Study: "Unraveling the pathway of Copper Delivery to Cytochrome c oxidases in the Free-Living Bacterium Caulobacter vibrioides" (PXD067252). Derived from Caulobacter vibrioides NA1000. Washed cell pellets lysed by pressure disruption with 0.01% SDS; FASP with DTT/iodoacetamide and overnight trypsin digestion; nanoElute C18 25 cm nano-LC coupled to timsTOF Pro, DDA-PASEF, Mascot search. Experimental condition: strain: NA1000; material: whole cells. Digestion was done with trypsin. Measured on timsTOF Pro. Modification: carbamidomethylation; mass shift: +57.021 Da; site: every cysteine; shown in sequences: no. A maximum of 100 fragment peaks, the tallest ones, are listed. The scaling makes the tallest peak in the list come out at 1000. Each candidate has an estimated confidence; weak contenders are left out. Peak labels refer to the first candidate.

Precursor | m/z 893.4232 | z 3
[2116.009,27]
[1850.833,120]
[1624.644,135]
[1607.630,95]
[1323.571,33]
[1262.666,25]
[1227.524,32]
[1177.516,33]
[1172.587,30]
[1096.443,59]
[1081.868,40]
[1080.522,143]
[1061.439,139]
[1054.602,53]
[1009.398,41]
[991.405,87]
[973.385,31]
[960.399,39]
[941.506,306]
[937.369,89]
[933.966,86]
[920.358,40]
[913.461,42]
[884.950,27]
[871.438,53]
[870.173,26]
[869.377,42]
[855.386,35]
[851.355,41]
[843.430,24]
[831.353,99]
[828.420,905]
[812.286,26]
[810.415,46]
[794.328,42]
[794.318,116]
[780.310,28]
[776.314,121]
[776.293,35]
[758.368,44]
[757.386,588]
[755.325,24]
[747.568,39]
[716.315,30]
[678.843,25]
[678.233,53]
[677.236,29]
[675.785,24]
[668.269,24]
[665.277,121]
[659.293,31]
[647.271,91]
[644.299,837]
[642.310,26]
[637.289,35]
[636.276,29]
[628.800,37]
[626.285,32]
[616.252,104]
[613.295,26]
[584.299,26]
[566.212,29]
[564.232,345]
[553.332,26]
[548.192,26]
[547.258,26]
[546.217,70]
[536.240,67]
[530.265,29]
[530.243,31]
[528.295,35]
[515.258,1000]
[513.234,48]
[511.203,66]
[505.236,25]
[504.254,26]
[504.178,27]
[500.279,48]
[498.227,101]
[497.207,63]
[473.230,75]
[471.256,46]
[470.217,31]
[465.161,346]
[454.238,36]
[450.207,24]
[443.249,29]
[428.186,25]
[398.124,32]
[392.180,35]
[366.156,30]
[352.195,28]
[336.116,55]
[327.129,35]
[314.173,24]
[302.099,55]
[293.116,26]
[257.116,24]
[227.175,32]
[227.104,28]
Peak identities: int(EP) at 227.104; int(LL) at 227.175; int(YE) at 293.116; int(GED) at 302.099; int(ALE) at 314.173; b3 at 336.116; int(YEV) at 392.180; b4 at 465.161; y8(2+) at 471.256; y4-NH3 at 498.227; y4 at 515.258; b5-H2O at 546.217; b5 at 564.232; y5-H2O at 626.285; y5 at 644.299; b6-H2O at 647.271; b6 at 665.277; y6 at 757.386; b7-H2O at 776.314; b7 at 794.318; y7-H2O at 810.415; y7 at 828.420; b9-H2O at 920.358; y18-H2O(2+) at 933.966; y8 at 941.506; b10-H2O at 991.405; y9 at 1054.602; b11 at 1096.443; b13 at 1323.571; b16-NH3 at 1607.630; b16 at 1624.644; b18 at 1850.833
Proposed sequence: DGYEVTEGSASLNGEDLLALEPNER (99%)
PTMs: none; Formula: C112H176N30O46; Theoretical neutral mass: 2677.2355 Da; Precursor error: +4.6 ppm; Intensity explained: 69%; Bond coverage: 13 of 24; Taxon: Caulobacter vibrioides; Observed mass: 2677.248 Da; Stretches of unproven order: D1-Y3, G8-S11, L12-N13, G14-D16, P22-R25